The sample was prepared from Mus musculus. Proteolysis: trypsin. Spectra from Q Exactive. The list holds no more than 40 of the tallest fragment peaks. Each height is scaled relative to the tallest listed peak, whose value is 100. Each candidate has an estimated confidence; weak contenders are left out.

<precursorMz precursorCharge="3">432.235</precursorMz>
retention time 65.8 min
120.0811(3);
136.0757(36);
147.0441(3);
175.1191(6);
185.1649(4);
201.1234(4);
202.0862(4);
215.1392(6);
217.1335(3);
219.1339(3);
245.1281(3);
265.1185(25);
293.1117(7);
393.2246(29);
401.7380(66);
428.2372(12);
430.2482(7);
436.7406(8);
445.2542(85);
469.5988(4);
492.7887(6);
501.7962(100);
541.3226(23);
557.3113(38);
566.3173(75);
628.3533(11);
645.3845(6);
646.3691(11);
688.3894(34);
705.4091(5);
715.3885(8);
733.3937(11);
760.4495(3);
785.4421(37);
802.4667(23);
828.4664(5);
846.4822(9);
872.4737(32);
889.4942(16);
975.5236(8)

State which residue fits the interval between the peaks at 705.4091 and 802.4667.
A difference of 97.0576 is observed; it matches proline (P), residue mass 97.0528.

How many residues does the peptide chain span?
10 amino acid residues.

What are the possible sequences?
YEISPFINRR - very high

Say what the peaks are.
imm. F 120.0811
imm. Y 136.0757
y1 175.1191
internal-IS 201.1234
internal-PF-CO 217.1335
internal-PF 245.1281
a2 265.1185
b2 293.1117
y6-NH3^2 393.2246
y6^2 401.7380
y3-NH3 428.2372
y7-NH3^2 436.7406
y3 445.2542
y8-H2O^2 492.7887
y8^2 501.7962
y4-NH3 541.3226
y9-H2O^2 557.3113
y9^2 566.3173
internal-PFINR 628.3533
y5-NH3 688.3894
y5 705.4091
y6-NH3 785.4421
y6 802.4667
y7-NH3 872.4737
y7 889.4942